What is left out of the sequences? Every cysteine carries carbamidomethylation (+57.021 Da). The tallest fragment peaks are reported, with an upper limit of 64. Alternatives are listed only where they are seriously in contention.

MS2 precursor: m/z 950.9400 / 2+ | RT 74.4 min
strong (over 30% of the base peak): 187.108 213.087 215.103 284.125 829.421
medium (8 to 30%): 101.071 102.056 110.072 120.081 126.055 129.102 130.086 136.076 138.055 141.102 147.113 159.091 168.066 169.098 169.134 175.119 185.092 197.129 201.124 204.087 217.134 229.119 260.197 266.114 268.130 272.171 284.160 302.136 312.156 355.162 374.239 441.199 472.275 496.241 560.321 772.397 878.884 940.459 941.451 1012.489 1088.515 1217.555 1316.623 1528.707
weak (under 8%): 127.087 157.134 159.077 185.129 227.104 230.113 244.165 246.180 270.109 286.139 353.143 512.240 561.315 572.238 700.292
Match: DVSAPDVEMQGPDWNLK
Chance of being right: 0.99
Modified residues: none
Precursor mass error: -1.0 ppm
Share of listed intensity explained: 72%
Cleavages seen: 12 of 16
Protein's organism: Homo sapiens
Residues whose order the peaks leave open: D1-V2, P5-D6, M9-Q10, P12-D13
Explained peaks: 147.11 y1+, 260.20 y2+, 374.24 y3+, 560.32 y4+, 772.40 y6+, 829.42 y7+, 1088.52 y9+, 1217.56 y10+, 1316.62 y11+, 1528.71 y13+, 215.10 b2+, 302.14 b3+, 129.10 y1-H2O+, 130.09 y1-NH3+, 940.46 y8-NH3+, 284.13 b3-H2O+, 355.16 b4-H2O+, 187.11 a2+, 141.10 internal-AP-CO, 159.08 internal-SA, 169.10 internal-AP, 185.09 internal-PD-CO, 201.12 internal-VE-CO, 213.09 internal-PD, 229.12 internal-VE, 270.11 internal-GPD, 312.16 internal-PDV, 441.20 internal-PDVE, 572.24 internal-PDVEM, 700.29 internal-PDVEMQ, 101.07 immonium Q, 102.06 immonium E, 159.09 immonium W

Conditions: The sample was taken from Homo sapiens. Recorded for this sample: material: primary macrophages; treatment: influenza A virus infection (H3N2 Udorn); time: 6 h; extract: phosphopeptide enrichment (iron affinity); method: Q Exactive positive DDA top10 HCD, 110 min gradient. The method of fragmentation was HCD.